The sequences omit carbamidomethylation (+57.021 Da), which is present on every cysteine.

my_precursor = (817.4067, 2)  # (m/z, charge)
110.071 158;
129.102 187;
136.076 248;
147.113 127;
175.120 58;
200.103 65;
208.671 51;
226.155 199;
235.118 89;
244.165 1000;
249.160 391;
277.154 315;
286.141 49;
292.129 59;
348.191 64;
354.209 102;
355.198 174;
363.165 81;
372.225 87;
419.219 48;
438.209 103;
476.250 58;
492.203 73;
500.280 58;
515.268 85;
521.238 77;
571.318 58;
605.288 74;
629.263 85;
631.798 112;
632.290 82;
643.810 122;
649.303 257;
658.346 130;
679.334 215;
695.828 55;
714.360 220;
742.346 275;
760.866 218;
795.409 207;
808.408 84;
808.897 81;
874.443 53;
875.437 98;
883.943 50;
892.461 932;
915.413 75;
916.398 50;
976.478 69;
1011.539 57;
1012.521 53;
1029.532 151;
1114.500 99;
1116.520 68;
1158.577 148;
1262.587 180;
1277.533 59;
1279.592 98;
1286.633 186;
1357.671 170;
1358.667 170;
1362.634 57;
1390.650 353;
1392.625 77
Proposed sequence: IYAGAEHPHSAQQPK (0.99)
Calculated mass: 1632.8009 Da | Matched intensity: 85% | Bonds covered: 13 of 14 | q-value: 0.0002 | Measured neutral mass: 1632.799 Da
Annotated peaks:
immonium H 110.07
y1-H2O 129.10
immonium Y 136.08
y1 147.11
internal-AQ 200.10
y2-H2O 226.16
internal-HP 235.12
y2 244.17
a2 249.16
b2 277.15
internal-YAG 292.13
b3 348.19
y3-NH3 355.20
internal-YAGA 363.17
y3 372.23
b5 476.25
y4 500.28
y9++ 515.27
y5 571.32
b6 605.29
b12++ 631.80
y12++ 643.81
internal-PHSAQQ 649.30
y6 658.35
y13++ 679.33
b13++ 695.83
a7 714.36
b7 742.35
y14++ 760.87
y7 795.41
precursor-H2O++ 808.41
precursor-NH3++ 808.90
y8-H2O 874.44
y8-NH3 875.44
y8 892.46
y9 1029.53
b11-H2O 1116.52
y10 1158.58
b12 1262.59
y12 1286.63
y13 1357.67
y13 M+1 1358.67
b13 1390.65

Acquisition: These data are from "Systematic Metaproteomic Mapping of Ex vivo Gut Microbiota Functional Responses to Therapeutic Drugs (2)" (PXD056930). Recorded for this sample: organism: human gut metagenome; material: feces (ex vivo cultured gut microbiota). The digesting enzyme was trypsin. MS/MS on Orbitrap Exploris 480, fragmentation by HCD.